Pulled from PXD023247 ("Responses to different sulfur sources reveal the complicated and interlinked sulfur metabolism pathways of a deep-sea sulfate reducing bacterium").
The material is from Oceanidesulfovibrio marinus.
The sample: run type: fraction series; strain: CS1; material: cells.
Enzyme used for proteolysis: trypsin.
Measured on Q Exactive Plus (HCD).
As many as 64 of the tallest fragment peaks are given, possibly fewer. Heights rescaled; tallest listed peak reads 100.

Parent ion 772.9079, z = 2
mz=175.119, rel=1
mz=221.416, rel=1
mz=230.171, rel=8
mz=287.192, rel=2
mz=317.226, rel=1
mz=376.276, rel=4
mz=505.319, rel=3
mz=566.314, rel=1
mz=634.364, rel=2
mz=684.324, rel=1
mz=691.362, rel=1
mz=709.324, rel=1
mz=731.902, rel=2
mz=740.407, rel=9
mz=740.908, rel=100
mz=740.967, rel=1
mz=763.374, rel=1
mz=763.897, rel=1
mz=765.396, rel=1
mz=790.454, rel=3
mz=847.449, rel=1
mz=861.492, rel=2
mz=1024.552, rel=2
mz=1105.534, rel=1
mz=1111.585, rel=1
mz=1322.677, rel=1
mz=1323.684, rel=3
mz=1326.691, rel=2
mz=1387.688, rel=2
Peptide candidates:
1. [TMT6plex]-GM[Oxidation]SYAGVEEK[TMT6plex] - 90%
Modifications: a TMT 6/10/11-plex tag on the N-terminus, oxidation on M2 and a TMT 6/10/11-plex tag on K10 | Monoisotopic mass: 1543.7958 Da | Precursor mass error: +3.5 ppm | Share of listed intensity explained: 82% | Bond coverage: 8 of 9 | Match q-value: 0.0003 | Source protein: Acyl-CoA thioesterase (DQK91_00450, A0A6P1ZM70) | Precursor neutral mass: 1543.801 Da
Matched peaks:
  230.171 intact tag
  287.192 b1
  376.276 y1
  505.319 y2
  634.364 y3
  684.324 b4
  691.362 b5-64
  740.908 precursor-64^2
  763.897 precursor-18^2
  790.454 y5
  847.449 b7-64
  861.492 y6
  1024.552 y7
  1105.534 b9-64
  1111.585 y8